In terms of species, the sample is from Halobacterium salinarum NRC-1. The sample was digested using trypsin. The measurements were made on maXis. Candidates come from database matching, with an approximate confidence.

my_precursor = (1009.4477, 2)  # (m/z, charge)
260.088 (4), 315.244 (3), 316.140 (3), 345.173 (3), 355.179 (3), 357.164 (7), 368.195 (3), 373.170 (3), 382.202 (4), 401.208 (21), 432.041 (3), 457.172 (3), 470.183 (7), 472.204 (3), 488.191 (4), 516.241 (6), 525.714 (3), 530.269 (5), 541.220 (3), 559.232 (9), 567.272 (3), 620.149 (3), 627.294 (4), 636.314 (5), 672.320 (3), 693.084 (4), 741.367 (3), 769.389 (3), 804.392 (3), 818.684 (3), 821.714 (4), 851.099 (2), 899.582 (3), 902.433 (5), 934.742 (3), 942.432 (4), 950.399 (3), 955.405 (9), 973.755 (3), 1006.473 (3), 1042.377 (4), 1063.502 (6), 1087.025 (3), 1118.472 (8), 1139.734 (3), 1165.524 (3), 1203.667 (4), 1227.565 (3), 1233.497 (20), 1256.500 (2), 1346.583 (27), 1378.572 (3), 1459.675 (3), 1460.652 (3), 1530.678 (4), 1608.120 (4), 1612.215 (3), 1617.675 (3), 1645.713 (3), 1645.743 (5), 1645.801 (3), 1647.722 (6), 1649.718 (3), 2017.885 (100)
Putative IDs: {"SDGLDALLDYYEFDPER": "firm, 99%"}
Modified residues: none; Theoretical neutral mass: 2016.8953 Da; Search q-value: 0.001; Protein: Chemotactic signal transduction system substrate-binding protein CosB (cosB, B0R6A8); Protein positions: 201-217; Organism: Halobacterium salinarum
Matched peaks: 260.088 -> b3, 345.173 -> a4, 373.170 -> b4, 401.208 -> y3, 470.183 -> b5-H2O, 488.191 -> b5, 516.241 -> y4, 541.220 -> b6-H2O, 559.232 -> b6, 672.320 -> b7, 955.405 -> y7, 1063.502 -> b10, 1118.472 -> y8, 1233.497 -> y9, 1346.583 -> y10, 1459.675 -> y11, 1530.678 -> y12, 1617.675 -> b14, 1645.743 -> y13, 2017.885 -> p